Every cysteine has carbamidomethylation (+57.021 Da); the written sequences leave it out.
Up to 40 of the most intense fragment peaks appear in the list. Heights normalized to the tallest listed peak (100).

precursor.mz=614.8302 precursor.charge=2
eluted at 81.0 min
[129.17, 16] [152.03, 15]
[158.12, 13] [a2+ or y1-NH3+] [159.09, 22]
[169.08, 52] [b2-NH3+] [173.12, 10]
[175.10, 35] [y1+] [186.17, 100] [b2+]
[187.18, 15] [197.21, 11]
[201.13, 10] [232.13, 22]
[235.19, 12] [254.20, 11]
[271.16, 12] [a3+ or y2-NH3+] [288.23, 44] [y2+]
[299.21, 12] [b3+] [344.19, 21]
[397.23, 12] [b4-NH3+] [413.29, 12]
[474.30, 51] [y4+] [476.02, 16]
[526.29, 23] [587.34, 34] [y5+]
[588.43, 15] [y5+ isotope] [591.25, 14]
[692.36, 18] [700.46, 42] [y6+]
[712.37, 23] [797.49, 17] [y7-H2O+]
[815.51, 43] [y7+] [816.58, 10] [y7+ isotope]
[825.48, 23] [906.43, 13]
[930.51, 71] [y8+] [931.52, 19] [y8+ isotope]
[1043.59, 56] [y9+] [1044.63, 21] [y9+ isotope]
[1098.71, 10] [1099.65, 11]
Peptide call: GQIDDLIGEIR
Certainty: very high, 99%
Modifications: none; Matched intensity: 67%; Bonds covered: 8 of 10; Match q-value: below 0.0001; Source protein: UvrABC system protein B (uvrB, A0QYX0); Protein positions: 469-479; Taxon: Mycolicibacterium smegmatis; Observed mass: 1227.646 Da; Order not shown by the fragments: G1-Q2, G8-E9

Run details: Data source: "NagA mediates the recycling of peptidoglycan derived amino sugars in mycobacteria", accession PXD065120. The sample analysed here came from Mycolicibacterium smegmatis. Experimental condition: material: whole cells; medium: Middlebrook 7H9; time: mid-exponential phase (OD600 0.8); genotype: wild type. Cleavage enzyme: trypsin. These spectra were measured on Orbitrap Fusion. Fragment m/z values are accurate only to about 0.5.